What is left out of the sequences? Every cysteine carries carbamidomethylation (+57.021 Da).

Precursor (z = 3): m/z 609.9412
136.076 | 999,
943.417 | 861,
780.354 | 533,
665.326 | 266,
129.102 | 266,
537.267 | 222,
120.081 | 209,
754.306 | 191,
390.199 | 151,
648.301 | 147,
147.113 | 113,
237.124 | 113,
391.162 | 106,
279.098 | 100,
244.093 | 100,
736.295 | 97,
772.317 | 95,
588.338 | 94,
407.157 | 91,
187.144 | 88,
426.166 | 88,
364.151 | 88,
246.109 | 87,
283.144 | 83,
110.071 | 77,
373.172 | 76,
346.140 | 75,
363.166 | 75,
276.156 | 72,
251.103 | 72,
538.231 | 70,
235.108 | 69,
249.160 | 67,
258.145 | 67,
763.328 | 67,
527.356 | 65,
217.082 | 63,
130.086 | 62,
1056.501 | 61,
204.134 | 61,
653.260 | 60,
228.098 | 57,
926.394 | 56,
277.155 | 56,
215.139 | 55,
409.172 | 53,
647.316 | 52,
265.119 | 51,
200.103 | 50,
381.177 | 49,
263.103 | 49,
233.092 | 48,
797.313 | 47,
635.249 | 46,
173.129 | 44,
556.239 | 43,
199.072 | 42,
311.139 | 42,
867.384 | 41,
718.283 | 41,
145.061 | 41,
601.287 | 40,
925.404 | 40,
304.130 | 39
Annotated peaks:
* 120.081 = imm. F
* 129.102 = y1-H2O
* 130.086 = y1-NH3
* 136.076 = imm. Y
* 145.061 = b2
* 147.113 = y1
* 187.144 = int(TI-CO)
* 199.072 = int(DT-H2O)
* 215.139 = int(TI)
* 217.082 = int(DT)
* 228.098 = b3-H2O
* 235.108 = int(FD-CO)
* 237.124 = int(TY-CO)
* 244.093 = int(N(deam)Q)
* 246.109 = b3
* 249.160 = int(IY-CO)
* 251.103 = int(YN(deam)-CO)
* 258.145 = y2-H2O
* 263.103 = int(FD)
* 265.119 = int(TY)
* 276.156 = y2
* 277.155 = int(IY)
* 279.098 = int(YN(deam))
* 283.144 = int(YF-CO)
* 311.139 = int(YF)
* 346.140 = int(FDT-H2O)
* 364.151 = int(FDT)
* 373.172 = y3-NH3
* 381.177 = a4
* 390.199 = y3
* 391.162 = b4-H2O
* 407.157 = int(YN(deam)Q)
* 409.172 = b4
* 426.166 = int(YFD)
* 537.267 = y4
* 538.231 = b5-H2O
* 556.239 = b5
* 647.316 = y5-H2O
* 648.301 = y5-NH3
* 653.260 = b6-H2O
* 665.326 = y5
* 754.306 = b7-H2O
* 763.328 = y6-NH3
* 772.317 = b7
* 780.354 = y6
* 867.384 = b8-H2O
* 925.404 = y7-H2O
* 926.394 = y7-NH3
* 943.417 = y7
* 1056.501 = y8
Candidate: SGTYFDTIYN(deam)QFNEK
Est. probability: 99%
Mods: deamidation on N10 | Formula: C83H114N18O29 | Calculated mass: 1826.7999 Da | Precursor mass error: +1.0 ppm | Neutral mass: 1826.802 Da | Stretches of unproven order: S1-G2, D6-T7

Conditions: Taxonomy: Borreliella burgdorferi. Sample details: run type: fraction series; strain: B31-5A4; extract: total proteome, high pH reversed-phase fractionation; fraction: fraction 2.